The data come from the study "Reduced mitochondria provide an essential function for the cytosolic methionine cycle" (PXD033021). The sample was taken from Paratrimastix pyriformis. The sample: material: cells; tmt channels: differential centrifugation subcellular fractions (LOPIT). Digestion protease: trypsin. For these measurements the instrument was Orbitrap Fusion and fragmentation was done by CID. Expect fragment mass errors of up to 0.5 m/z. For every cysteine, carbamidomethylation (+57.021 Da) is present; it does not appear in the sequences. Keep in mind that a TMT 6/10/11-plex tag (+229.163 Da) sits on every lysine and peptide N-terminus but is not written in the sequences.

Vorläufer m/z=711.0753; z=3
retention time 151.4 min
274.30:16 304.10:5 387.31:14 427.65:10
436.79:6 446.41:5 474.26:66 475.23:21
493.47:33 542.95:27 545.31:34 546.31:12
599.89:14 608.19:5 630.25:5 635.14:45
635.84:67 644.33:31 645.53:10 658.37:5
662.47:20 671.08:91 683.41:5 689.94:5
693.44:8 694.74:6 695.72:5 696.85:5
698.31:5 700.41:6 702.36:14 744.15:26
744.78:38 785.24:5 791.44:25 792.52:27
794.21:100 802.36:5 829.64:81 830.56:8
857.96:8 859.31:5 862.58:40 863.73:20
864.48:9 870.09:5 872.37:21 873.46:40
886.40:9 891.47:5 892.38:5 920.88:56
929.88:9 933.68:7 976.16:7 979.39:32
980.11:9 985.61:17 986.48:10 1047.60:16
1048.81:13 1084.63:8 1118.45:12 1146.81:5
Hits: {"LQNDTAIVNAAFVASLVR": "99%"}
Modifications: only the fixed ones
Bond coverage: 13 of 17
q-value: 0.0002
Fragment assignments: 274.30 [y2] | 387.31 [y3] | 474.26 [y4] | 475.23 [y4 isotope] | 542.95 [b8^2+] | 545.31 [y5] | 546.31 [y5 isotope] | 599.89 [b9^2+] | 630.25 [y12^2+] | 635.84 [b10^2+] | 644.33 [y6] | 671.08 [b11^2+] | 683.41 [b4-17] | 700.41 [b4] | 744.78 [b12^2+] | 791.44 [y7] | 794.21 [b13^2+] | 829.64 [b14^2+] | 862.58 [y8] | 863.73 [y8 isotope] | 872.37 [b6] | 873.46 [b15^2+] | 929.88 [b16^2+] | 979.39 [b17^2+] | 985.61 [b7] | 986.48 [b7 isotope] | 1047.60 [y10] | 1084.63 [b8]